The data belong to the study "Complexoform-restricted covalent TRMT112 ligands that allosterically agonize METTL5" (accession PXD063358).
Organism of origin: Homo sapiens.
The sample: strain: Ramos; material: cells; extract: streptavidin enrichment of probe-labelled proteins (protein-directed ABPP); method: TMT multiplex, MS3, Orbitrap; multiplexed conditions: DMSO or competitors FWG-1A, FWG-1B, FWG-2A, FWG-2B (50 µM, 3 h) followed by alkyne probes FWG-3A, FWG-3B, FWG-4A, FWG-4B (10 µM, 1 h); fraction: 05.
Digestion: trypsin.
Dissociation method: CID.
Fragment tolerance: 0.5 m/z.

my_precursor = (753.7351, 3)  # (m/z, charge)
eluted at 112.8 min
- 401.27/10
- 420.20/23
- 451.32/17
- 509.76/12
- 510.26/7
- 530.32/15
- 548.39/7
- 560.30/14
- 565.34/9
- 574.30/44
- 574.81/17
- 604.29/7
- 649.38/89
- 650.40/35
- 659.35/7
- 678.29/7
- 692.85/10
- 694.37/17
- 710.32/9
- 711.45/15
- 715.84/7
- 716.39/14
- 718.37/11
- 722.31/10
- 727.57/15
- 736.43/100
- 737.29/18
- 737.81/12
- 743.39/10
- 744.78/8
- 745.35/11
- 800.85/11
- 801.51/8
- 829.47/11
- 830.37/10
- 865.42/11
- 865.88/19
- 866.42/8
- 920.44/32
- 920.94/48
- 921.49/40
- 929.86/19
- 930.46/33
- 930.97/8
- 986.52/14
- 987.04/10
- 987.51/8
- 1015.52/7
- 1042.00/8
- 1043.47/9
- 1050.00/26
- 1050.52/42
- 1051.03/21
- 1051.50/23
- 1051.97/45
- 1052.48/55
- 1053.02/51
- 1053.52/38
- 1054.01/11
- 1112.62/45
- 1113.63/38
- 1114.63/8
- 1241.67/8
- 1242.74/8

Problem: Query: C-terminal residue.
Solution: The residue is arginine (R).

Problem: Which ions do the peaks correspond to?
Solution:
y3	401.27
b1	420.20
b6^2	509.76
y4	530.32
b7^2	574.30
b3	604.29
y5	659.35
b9^2	715.84
b4-NH3	743.39
b11^2	800.85
y7	829.47
b12^2	865.88
y15^2	920.44
b13^2	930.46
b14^2	986.52
y8	1015.52
b15^2	1043.47
y9	1112.62
y9+i	1113.63
y10	1241.67

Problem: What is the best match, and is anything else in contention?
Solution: (tmtpro)-DALREEEPWAVEELLR
Est. probability: 99%
Could also be: none